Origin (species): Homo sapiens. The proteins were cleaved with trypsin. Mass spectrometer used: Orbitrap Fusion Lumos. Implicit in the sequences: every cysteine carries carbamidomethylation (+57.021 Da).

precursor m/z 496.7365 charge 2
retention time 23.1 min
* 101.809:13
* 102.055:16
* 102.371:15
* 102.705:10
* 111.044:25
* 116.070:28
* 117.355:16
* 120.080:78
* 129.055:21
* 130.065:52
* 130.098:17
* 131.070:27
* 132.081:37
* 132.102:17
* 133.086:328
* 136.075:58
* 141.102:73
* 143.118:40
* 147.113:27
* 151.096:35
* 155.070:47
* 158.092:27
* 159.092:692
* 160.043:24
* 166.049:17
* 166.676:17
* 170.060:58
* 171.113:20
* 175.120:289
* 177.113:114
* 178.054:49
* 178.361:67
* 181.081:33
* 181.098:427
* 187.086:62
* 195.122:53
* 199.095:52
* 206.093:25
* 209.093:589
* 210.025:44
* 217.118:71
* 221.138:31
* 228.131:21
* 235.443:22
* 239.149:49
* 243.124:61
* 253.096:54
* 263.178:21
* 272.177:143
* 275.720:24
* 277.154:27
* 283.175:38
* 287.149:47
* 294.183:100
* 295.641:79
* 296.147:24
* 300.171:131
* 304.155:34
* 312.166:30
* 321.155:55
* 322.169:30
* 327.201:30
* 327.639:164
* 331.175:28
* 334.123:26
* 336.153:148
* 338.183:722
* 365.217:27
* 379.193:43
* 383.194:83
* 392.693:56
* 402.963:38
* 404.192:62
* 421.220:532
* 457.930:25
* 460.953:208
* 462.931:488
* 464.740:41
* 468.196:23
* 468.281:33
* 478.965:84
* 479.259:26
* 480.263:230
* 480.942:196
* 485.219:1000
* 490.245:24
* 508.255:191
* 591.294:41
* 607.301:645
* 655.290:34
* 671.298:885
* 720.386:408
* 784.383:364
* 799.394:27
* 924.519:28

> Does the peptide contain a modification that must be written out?
The answer is yes: cyclisation to pyroglutamate on the N-terminus and oxidation on M5.

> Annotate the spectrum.
m/z 485.219: y3
m/z 671.298: y4
m/z 338.183: y2
m/z 159.092: immonium W
m/z 607.301: y4-CH4SO
m/z 209.093: b2
m/z 421.220: y3-CH4SO
m/z 181.098: a2
m/z 720.386: y5-CH4SO
m/z 784.383: y5
m/z 175.120: y1
m/z 480.263: a4
m/z 508.255: b4
m/z 327.639: y4-NH3 2+
m/z 336.153: y4 2+
m/z 272.177: internal-LW-CO
m/z 300.171: internal-LW
m/z 294.183: a3
m/z 136.075: immonium Y
m/z 392.693: y5 2+
m/z 321.155: y2-NH3
m/z 591.294: b5-CH4SO
m/z 464.740: prec-CH4SO 2+
m/z 304.155: y4-CH4SO 2+
m/z 655.290: b5
m/z 158.092: y1-NH3
m/z 334.123: internal-WM(ox)
m/z 490.245: b4-H2O
m/z 468.196: y3-NH3

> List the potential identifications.
(pyro)-QPLWM(ox)YR
Certainty: 99%

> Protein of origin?
Cylicin-2 (CYLC2, Q14093), residues 73 to 79.